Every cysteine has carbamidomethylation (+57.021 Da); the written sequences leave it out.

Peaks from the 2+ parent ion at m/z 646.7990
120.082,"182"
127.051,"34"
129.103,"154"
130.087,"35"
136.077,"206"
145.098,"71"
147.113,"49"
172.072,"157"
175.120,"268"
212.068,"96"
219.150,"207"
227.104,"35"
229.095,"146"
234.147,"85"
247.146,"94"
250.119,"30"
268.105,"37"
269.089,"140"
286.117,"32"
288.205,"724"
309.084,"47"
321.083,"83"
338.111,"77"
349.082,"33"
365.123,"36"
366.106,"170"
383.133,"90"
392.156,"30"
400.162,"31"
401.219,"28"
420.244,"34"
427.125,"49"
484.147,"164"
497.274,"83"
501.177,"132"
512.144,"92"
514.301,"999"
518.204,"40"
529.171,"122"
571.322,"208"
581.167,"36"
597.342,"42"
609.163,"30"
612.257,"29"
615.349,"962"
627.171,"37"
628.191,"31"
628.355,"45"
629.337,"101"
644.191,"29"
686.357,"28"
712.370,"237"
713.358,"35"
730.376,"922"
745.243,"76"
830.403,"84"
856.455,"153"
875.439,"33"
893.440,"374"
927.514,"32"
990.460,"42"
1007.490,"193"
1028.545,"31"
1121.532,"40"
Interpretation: GNNNYDTPELR (almost certain, 99%)
Chemical formula: C53H81N17O21 | Calculated monoisotopic mass: 1291.5793 Da | Precursor mass error: +3.2 ppm | Protein: Neuropilin-1 (NRP1, O14786) | Species: Homo sapiens | Precursor neutral mass: 1291.583 Da | Residues the ladder does not order: G1-N2, P8-E9
Marked peaks: 136.077 immonium Y, 172.072 b2, 175.120 y1, 227.104 int PE, 229.095 int NN, 268.105 b3-H2O, 269.089 b3-NH3, 286.117 b3, 288.205 y2, 383.133 b4-NH3, 392.156 int NNY, 400.162 b4, 497.274 y4-NH3, 514.301 y4, 597.342 y5-H2O, 615.349 y5, 712.370 y6-H2O, 713.358 y6-NH3, 730.376 y6, 875.439 y7-H2O, 893.440 y7, 990.460 y8-NH3, 1007.490 y8, 1121.532 y9

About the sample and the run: organism=Homo sapiens. These are HCD spectra.